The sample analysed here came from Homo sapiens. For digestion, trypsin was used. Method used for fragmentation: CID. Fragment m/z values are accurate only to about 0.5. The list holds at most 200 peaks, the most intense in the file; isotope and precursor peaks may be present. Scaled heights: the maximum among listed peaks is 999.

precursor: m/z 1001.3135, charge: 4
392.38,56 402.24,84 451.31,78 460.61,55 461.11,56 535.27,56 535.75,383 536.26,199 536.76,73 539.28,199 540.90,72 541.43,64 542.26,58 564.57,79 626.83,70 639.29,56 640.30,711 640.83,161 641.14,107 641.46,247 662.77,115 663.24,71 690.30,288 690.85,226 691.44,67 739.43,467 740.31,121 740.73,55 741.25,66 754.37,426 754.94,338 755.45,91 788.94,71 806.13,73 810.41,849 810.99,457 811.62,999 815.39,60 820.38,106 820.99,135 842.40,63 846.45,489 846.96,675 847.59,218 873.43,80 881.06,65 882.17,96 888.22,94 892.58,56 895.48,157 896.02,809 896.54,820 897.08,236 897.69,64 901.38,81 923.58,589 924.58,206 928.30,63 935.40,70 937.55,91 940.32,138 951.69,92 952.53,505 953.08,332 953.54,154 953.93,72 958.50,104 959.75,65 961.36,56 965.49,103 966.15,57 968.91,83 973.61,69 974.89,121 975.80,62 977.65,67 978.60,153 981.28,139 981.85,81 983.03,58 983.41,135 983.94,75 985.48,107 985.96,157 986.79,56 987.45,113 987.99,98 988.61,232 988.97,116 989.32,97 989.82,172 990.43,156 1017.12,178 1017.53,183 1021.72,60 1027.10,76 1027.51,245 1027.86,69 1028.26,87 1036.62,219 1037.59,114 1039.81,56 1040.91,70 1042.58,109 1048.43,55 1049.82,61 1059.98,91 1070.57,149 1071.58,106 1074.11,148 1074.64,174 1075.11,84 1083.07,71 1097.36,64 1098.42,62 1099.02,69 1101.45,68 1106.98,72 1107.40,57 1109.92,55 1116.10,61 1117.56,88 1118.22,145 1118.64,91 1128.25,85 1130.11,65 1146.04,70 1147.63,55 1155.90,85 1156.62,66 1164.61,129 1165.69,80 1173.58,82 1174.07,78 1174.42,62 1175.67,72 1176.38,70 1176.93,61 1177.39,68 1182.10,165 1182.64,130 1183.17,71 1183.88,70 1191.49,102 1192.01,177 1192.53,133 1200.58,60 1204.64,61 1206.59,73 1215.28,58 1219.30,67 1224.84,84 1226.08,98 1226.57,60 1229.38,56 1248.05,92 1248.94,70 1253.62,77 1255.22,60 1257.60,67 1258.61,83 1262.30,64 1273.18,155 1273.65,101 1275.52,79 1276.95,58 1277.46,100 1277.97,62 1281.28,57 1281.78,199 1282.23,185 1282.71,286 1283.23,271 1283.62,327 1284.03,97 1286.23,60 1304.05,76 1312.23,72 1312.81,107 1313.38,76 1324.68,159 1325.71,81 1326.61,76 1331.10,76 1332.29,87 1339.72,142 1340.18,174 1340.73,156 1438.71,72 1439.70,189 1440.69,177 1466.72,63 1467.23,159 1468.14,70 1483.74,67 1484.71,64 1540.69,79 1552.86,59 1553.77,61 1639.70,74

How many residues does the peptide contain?
The peptide is 31 residues long.

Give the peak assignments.
y4+: 402.24
y5+: 539.28
y6+: 640.30
y7+: 739.43
y8+: 810.41
y9+: 923.58
y10+: 1036.62
y11+: 1164.61
y12+: 1324.68
y13+: 1439.70
y14+: 1552.86
y15++: 820.38
y18++: 985.96
y23++: 1248.05
y24++: 1312.23
y27++: 1467.23
b4++: 535.75
b8++: 754.37
b9++: 810.99
b10++: 846.96
b11++: 896.54
b12++: 952.53
b13++: 1017.12
b14++: 1074.11
b16++: 1182.10
b18++: 1282.71
b19++: 1339.72
y7+ isotope: 740.31
y9+ isotope: 924.58
y10+ isotope: 1037.59
y11+ isotope: 1165.69
y12+ isotope: 1325.71
y13+ isotope: 1440.69
y14+ isotope: 1553.77

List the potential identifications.
1. [TMTpro]-SVFK[TMTpro]PIVQIAVIENSESLDC[Carbamidomethyl]QLLAVTHAGVR, almost certain, 99%

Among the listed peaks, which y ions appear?
y4, y5, y6, y7, y8, y9, y10, y11, y12, y13, y14, y15, y18, y23, y24 and y27.